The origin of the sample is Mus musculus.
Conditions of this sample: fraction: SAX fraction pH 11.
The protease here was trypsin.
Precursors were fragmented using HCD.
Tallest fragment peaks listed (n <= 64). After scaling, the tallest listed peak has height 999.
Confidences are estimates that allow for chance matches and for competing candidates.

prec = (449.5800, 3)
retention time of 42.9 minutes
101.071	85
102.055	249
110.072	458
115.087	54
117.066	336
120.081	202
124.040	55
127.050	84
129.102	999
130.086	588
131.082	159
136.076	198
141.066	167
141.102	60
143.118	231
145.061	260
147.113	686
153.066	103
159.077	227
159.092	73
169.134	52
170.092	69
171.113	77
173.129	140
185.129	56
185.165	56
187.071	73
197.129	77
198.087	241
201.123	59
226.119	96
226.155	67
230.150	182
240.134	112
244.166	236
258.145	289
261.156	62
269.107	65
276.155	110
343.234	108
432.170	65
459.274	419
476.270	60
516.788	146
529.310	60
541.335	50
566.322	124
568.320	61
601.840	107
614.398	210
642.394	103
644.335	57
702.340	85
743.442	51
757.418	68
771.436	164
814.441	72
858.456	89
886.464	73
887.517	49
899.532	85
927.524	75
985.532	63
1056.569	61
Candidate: GSAVDTRAISLEK
Confidence: near certain
Not ruled out: n/a
Chemical formula: C56H99N17O21
Calculated mass: 1345.7201 Da
Intensity explained: 48%
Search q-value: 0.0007
Taxon: Mus musculus
Measured neutral mass: 1345.718 Da
Fragment ions: 102.055 imm E; 117.066 a2; 127.050 b2-H2O; 129.102 y1-H2O; 130.086 y1-NH3; 145.061 b2; 147.113 y1; 198.087 b3-H2O; 258.145 y2-H2O; 276.155 y2; 459.274 y8^2+; 476.270 y4; 516.788 y9^2+; 566.322 y10^2+; 601.840 y11^2+; 899.532 y8-H2O